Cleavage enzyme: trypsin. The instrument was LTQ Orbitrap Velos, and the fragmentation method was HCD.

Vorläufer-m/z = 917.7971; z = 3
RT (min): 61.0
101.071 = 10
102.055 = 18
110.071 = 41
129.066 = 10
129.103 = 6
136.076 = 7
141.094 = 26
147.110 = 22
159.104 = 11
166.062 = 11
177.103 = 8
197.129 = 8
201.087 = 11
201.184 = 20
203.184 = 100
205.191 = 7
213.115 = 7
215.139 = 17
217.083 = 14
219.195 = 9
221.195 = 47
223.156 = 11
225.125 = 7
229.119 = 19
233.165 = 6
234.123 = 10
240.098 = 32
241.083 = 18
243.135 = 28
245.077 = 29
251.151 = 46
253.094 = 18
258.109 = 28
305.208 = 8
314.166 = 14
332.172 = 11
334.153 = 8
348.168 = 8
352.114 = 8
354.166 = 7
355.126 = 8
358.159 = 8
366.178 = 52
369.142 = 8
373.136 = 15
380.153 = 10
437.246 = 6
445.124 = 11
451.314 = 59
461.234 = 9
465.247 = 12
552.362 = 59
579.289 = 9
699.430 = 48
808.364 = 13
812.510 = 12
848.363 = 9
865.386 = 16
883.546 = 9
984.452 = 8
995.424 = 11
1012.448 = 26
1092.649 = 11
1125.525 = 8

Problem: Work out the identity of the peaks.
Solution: [(451.31, "y1"), (552.36, "y2"), (699.43, "y3"), (812.51, "y4"), (883.55, "y5"), (251.15, "b2"), (366.18, "b3"), (465.25, "b4"), (579.29, "b5"), (808.36, "b7"), (865.39, "b8"), (1012.45, "b9"), (1125.53, "b10"), (348.17, "b3-H2O"), (848.36, "b8-NH3"), (995.42, "b9-NH3"), (223.16, "a2"), (437.25, "a4"), (984.45, "a9"), (314.17, "int. LEA"), (355.13, "int. DEQ-H2O"), (358.16, "int. LDE"), (373.14, "int. DEQ"), (461.23, "int. EALF"), (101.07, "immonium Q"), (102.06, "immonium E"), (110.07, "immonium H"), (305.21, "tag ion")]

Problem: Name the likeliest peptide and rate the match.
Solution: LHDVNNDGFLDEQELEALFTK(+304.21)
Confidence in the match: 0.99

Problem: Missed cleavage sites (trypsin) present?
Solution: Zero missed sites.